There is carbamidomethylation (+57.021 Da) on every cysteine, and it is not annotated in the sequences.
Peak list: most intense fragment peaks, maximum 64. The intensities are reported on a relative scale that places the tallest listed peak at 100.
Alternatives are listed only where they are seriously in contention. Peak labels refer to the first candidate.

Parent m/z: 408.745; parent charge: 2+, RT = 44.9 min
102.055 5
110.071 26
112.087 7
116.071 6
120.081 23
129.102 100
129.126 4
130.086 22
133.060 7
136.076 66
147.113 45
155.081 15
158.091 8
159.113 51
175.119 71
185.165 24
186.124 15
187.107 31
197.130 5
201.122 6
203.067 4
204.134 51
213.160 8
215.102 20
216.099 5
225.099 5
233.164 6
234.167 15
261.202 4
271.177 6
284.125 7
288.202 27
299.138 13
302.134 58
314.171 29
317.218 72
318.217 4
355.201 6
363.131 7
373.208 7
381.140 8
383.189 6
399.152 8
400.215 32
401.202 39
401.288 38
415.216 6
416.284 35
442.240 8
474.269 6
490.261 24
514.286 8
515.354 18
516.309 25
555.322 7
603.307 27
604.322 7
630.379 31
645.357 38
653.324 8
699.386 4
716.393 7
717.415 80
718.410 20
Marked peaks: [(129.102, "y1-H2O"), (717.415, "y7"), (317.218, "y3"), (302.134, "b3"), (204.134, "y2"), (159.113, "a2"), (147.113, "y1"), (401.202, "b4"), (416.284, "y4"), (630.379, "y6"), (187.107, "b2"), (314.171, "internal-DVV"), (130.086, "y1-NH3"), (515.354, "y5"), (186.124, "y2-H2O"), (284.125, "b3-H2O"), (373.208, "a4"), (383.189, "b4-H2O")]
Peptide call: VSDVVLGK - 0.99
Modifications: none
Bonds covered: 7 of 7
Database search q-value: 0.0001
Measured neutral mass: 815.475 Da
Order not shown by the fragments: none

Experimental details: Digestion of the proteins employed trypsin. These spectra were measured on Q Exactive.